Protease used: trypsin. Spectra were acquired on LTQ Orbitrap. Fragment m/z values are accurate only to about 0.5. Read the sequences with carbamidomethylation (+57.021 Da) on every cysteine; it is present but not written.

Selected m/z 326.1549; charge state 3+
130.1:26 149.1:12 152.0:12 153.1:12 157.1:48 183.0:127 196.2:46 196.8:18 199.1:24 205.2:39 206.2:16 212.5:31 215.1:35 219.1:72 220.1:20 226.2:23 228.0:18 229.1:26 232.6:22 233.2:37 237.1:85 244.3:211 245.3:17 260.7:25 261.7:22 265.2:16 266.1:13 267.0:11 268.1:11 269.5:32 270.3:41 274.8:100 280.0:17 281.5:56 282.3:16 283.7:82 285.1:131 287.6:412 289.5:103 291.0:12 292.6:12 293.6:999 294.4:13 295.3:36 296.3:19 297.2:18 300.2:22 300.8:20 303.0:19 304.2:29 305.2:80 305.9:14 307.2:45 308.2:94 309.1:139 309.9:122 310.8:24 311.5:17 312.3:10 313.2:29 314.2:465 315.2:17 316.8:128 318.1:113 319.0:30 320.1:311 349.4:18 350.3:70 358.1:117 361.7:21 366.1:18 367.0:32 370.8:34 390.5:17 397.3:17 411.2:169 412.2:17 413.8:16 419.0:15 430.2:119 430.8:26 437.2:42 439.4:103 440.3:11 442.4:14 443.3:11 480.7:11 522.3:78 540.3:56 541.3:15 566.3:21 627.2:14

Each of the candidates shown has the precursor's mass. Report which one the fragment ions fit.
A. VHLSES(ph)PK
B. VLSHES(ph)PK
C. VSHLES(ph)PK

A.

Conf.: 99%
Fragment matches: 237.1 b2 | 244.3 y2 | 274.8 b5-H2O^2 | 283.7 b5^2 | 293.6 p-H3PO4^3 | 313.2 y3-H3PO4 | 314.2 y5^2 | 318.1 b6-H3PO4^2 | 320.1 p-H2O^3 | 350.3 b3 | 358.1 b6-H2O^2 | 370.8 y6^2 | 411.2 y3 | 412.2 y3 iso1 | 430.2 y7-H2O^2 | 437.2 b4 | 439.4 y7^2 | 540.3 y4 | 541.3 y4 iso1 | 566.3 b5